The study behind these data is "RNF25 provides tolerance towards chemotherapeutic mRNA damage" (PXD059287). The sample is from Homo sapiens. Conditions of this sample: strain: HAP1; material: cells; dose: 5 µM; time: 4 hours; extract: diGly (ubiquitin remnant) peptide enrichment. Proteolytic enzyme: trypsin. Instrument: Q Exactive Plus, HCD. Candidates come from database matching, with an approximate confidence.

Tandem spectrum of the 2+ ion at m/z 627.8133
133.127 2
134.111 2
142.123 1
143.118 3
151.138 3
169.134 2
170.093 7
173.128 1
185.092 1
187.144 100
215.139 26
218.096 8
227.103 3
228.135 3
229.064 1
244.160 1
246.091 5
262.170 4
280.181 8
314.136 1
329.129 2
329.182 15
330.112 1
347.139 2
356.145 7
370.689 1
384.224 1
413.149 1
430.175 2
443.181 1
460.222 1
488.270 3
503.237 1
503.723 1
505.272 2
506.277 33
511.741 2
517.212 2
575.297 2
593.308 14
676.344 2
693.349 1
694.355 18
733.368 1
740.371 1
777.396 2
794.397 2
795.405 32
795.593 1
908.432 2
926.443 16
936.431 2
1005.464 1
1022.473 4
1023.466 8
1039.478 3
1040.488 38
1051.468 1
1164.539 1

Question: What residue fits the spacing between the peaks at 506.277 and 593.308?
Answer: They sit 87.031 apart, and that matches serine (S) (residue mass 87.032).

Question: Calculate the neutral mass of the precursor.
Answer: A neutral mass of 1253.612 Da follows from (m/z − 1.00728) × 2.

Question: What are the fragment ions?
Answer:
m/z 151.14: y1
m/z 280.18: y2
m/z 506.28: y4
m/z 593.31: y5
m/z 694.36: y6
m/z 795.41: y7
m/z 926.44: y8
m/z 1040.49: y9
m/z 215.14: b2
m/z 329.18: b3
m/z 460.22: b4
m/z 133.13: y1-H2O
m/z 134.11: y1-NH3
m/z 262.17: y2-H2O
m/z 488.27: y4-H2O
m/z 575.30: y5-H2O
m/z 676.34: y6-H2O
m/z 777.40: y7-H2O
m/z 908.43: y8-H2O
m/z 1022.47: y9-H2O
m/z 1023.47: y9-NH3
m/z 511.74: y9-H2O(2+)
m/z 187.14: a2
m/z 185.09: internal-SP
m/z 218.10: internal-NM-CO
m/z 227.10: internal-PE
m/z 228.14: internal-LN
m/z 246.09: internal-NM
m/z 314.14: internal-SPE
m/z 329.13: internal-NMT-H2O
m/z 347.14: internal-NMT
m/z 356.15: internal-PEE
m/z 443.18: internal-SPEE

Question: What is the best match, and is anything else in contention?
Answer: TLNMTTSPEEK(+4) (0.99)

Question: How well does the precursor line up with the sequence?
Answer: +0.7 ppm, based on a calculated m/z of 627.8128.

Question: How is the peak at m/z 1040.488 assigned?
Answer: m/z 1040.488: y9, the last 9 residues (NMTTSPEEK), charge 1+.

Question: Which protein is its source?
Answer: GMP synthase [glutamine-hydrolyzing] (GMPS, P49915), residues 326 to 336.